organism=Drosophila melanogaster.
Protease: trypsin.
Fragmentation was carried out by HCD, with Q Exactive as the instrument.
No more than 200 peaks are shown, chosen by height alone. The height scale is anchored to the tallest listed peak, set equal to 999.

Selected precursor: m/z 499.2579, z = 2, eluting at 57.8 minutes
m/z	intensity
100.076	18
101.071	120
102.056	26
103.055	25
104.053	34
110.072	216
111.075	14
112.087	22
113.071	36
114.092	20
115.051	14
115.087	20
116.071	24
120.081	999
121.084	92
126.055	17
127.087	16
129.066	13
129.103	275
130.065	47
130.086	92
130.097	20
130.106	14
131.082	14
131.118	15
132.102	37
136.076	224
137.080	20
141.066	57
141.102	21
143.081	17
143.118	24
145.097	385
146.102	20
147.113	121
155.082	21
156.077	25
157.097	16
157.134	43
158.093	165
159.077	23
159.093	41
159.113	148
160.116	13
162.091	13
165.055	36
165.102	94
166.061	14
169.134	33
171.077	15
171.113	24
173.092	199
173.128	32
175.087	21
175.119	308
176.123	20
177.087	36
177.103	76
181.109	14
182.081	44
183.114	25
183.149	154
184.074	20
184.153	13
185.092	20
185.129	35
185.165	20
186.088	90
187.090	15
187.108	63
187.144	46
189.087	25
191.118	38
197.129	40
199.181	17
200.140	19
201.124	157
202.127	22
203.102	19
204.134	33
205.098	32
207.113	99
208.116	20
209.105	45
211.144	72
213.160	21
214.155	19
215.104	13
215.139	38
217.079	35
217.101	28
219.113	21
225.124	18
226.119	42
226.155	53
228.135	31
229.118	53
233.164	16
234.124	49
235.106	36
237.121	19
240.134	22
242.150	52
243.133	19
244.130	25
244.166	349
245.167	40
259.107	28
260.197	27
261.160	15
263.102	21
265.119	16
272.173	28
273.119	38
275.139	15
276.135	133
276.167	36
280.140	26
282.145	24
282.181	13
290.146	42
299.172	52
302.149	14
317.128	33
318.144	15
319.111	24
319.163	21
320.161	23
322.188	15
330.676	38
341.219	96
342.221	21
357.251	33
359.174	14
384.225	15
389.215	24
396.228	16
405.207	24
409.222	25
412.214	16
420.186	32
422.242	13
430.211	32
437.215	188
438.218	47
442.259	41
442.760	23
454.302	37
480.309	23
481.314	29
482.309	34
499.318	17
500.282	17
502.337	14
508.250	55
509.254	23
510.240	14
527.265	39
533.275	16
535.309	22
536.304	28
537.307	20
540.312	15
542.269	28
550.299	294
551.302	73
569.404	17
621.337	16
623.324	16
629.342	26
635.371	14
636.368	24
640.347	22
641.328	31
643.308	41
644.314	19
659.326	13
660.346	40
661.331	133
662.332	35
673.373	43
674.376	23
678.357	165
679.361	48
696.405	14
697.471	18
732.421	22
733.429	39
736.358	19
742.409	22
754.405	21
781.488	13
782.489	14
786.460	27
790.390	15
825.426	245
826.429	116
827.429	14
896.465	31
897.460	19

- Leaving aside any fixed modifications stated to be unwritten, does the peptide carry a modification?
  Modifications to report: none.

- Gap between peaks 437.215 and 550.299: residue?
  The observed gap, 113.084, agrees with the residue mass of leucine or isoleucine (L/I), 113.084.

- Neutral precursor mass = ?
  996.501 Da [(m/z − 1.00728) × 2].

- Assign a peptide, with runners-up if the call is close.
  TAFQLFDR, confident

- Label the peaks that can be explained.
  101.071 [imm. Q], 112.087 [imm. R-NH3], 120.081 [imm. F], 121.084 [imm. F isotope], 145.097 [a2+], 146.102 [a2+ isotope], 155.082 [b2-H2O+], 158.093 [y1-NH3+], 173.092 [b2+], 175.119 [y1+], 176.123 [y1+ isotope], 191.118 [internal AF-CO], 214.155 [internal QL-CO], 219.113 [internal AF], 233.164 [internal LF-CO], 235.106 [internal FD-CO], 242.150 [internal QL], 261.160 [internal LF], 263.102 [internal FD], 273.119 [y2-NH3+], 276.135 [internal FQ], 290.146 [y2+], 302.149 [b3-H2O+], 320.161 [b3+], 330.676 [y5-H2O++], 420.186 [y3-NH3+], 430.211 [b4-H2O+], 437.215 [y3+], 438.218 [y3+ isotope], 533.275 [y4-NH3+], 550.299 [y4+], 551.302 [y4+ isotope], 660.346 [y5-H2O+], 661.331 [y5-NH3+], 662.332 [y5-NH3+ isotope], 678.357 [y5+], 679.361 [y5+ isotope], 825.426 [y6+], 826.429 [y6+ isotope], 827.429 [y6+ 2nd isotope], 896.465 [y7+]

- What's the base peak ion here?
  m/z 120.081 is assigned as imm. F, that is, the immonium ion of phenylalanine.

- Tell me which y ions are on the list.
  y1, y2, y3, y4, y5, y6 and y7.

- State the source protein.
  Electrogenic aspartate/glutamate antiporter Aralar, mitochondrial (Aralar, Q9VA73), residues 112 to 119 (other genes whose proteins hold it: 1).

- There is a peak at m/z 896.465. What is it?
  Identity of m/z 896.465: y7+ - the last 7 residues (AFQLFDR), charge 1+.